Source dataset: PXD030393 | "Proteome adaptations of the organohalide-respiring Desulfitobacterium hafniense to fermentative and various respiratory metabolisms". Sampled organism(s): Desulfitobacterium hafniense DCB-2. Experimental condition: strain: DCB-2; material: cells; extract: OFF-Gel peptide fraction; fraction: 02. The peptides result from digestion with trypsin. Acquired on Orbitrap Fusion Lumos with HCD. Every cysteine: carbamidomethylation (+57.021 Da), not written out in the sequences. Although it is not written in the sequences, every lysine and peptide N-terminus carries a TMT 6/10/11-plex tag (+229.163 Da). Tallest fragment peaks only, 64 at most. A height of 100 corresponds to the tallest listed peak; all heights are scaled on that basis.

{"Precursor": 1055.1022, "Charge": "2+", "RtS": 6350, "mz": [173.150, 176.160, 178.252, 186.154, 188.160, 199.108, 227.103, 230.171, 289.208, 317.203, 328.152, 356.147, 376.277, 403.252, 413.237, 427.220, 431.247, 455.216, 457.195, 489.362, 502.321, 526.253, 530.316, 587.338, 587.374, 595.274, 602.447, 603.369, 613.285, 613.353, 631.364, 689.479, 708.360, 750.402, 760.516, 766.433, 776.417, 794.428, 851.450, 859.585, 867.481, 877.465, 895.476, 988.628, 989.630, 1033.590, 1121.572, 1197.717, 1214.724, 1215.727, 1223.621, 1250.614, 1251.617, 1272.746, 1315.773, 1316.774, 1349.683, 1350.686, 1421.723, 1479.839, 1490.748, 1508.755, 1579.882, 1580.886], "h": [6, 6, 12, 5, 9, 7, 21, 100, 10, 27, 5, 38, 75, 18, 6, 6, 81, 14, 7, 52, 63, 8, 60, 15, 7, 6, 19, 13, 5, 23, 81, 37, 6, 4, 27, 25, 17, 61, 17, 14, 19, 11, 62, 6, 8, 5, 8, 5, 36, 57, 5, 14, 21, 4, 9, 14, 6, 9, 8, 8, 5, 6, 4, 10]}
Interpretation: SNVTYTPEEVASILK
Reliability: secure, 99%
Mass error: +6.0 ppm | Share of listed intensity explained: 84% | From protein: DNA binding domain protein, excisionase family (Dhaf_4561, B8FWR4) | Residues: 2-16 | Residues whose order the peaks leave open: P7-E8
Marked peaks:
199.11 → internal TP
227.10 → internal PE
230.17 → whole tag
289.21 → a(1)
317.20 → b(1)
328.15 → internal TPE
356.15 → internal PEE
376.28 → y(1)
403.25 → a(2)
413.24 → b(2)-H2O
431.25 → b(2)
455.22 → internal PEEV
457.20 → internal TPEE
489.36 → y(2)
502.32 → a(3)
526.25 → internal PEEVA
530.32 → b(3)
602.45 → y(3)
603.37 → a(4)
613.29 → internal PEEVAS
613.35 → b(4)-H2O
631.36 → b(4)
689.48 → y(4)
760.52 → y(5)
766.43 → a(5)
776.42 → b(5)-H2O
794.43 → b(5)
859.59 → y(6)
867.48 → a(6)
877.47 → b(6)-H2O
895.48 → b(6)
988.63 → y(7)
1121.57 → b(8)
1214.72 → y(9)
1250.61 → b(9)
1251.62 → b(9) 13C
1315.77 → y(10)
1316.77 → y(10) 13C
1349.68 → b(10)
1350.69 → b(10) 13C
1579.88 → y(12)